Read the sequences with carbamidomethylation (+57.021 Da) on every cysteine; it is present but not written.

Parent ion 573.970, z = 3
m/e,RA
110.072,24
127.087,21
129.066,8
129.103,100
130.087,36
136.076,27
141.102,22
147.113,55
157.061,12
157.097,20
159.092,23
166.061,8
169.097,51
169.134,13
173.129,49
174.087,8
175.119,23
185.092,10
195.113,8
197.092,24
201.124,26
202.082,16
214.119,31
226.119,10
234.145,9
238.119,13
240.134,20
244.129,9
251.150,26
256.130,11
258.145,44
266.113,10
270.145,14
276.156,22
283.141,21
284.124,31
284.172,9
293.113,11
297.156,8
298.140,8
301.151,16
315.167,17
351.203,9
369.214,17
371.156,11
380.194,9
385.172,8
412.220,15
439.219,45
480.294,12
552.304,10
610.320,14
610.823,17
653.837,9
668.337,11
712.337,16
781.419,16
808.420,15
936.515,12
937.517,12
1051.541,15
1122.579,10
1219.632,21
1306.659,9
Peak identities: 147.113 = y1 +K, 276.156 = y2 +E, 439.219 = y3 +Y, 552.304 = y4 +I, 808.420 = y6 +QQ, 936.515 = y7 +K, 1051.541 = y8 +D, 1122.579 = y9 +A, 1219.632 = y10 +P, 610.320 = y10^2, 1306.659 = y11 +S, 653.837 = y11^2, 214.119 = b2 +VN, 301.151 = b3 +S, 129.103 = y1-H2O, 130.087 = y1-NH3, 258.145 = y2-H2O, 197.092 = b2-NH3, 283.141 = b3-H2O, 284.124 = b3-NH3, 238.119 = SPA-H2O internal, 256.130 = SPA internal, 297.156 = NSL-H2O internal, 315.167 = NSL internal, 369.214 = LSPA internal, 371.156 = SPAD internal, 412.220 = PADK internal, 668.337 = PADKQQ internal, 136.076 = immonium Y, 610.823 = y10^2 isotope, 937.517 = y7 isotope
Rank 1: VNSLSPADKQQIYEK
Chance of being right: 99%
Runners-up: none found
Modifications: none
Chemical formula: C75H122N20O26
Monoisotopic mass: 1718.8839 Da
Matched intensity: 57%
Bond coverage: 12 of 14
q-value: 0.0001
Species: Mus musculus
Neutral mass: 1718.888 Da
Order taken from the database: V1-N2

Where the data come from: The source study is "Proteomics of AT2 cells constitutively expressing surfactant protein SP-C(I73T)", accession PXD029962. The sample material stems from Mus musculus. Proteomic comparison of isolated lung alveolar type 2 cells from postnatal day 21 mice. Mice carry the surfactant protein C I73T knock-in mutation, with or without AT2-specific Emc3 deletion, and are compared with controls. The aim is to see how Emc3 loss changes the proteome altered by the mutation. Sample details: strain: C57BL/6J; material: isolated lung alveolar type 2 cells; genotype: Sftpc I73T knock-in (I73T/CreERT). Enzyme: trypsin. MS/MS on Q Exactive HF, fragmentation by HCD.